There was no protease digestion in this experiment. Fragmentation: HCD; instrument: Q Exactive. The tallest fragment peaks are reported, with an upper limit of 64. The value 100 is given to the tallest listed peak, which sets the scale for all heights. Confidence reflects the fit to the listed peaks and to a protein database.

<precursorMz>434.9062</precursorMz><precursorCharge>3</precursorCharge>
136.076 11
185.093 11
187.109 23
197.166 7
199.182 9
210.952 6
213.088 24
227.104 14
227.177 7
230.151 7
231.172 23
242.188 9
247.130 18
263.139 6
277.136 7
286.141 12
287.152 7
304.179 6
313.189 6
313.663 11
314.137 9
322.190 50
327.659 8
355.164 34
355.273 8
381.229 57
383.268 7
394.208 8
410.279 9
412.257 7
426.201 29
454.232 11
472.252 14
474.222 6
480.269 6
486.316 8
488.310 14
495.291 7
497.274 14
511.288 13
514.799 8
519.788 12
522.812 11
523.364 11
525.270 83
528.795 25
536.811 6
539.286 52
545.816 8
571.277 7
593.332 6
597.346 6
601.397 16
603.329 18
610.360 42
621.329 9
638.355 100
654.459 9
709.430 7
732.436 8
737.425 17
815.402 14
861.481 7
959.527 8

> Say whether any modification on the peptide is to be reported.
None.

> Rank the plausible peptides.
PDTKEMLKLLD
Confidence in the match: high

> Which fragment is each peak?
185.093 is a2 | 213.088 is b2 | 247.130 is y2 | 277.136 is b5-H2O^2 | 286.141 is b5^2 | 314.137 is b3 | 355.273 is internal-LKL | 472.252 is b8^2 | 474.222 is internal-DTKE | 486.316 is internal-MLKL | 488.310 is y4 | 495.291 is y8^2 | 519.788 is b9-H2O^2 | 528.795 is b9^2 | 536.811 is y9-H2O^2 | 545.816 is y9^2 | 571.277 is b5 | 601.397 is y5 | 603.329 is y10^2 | 732.436 is y6 | 815.402 is b7 | 861.481 is y7

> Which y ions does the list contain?
y2, y4, y5, y6, y7, y8, y9 and y10.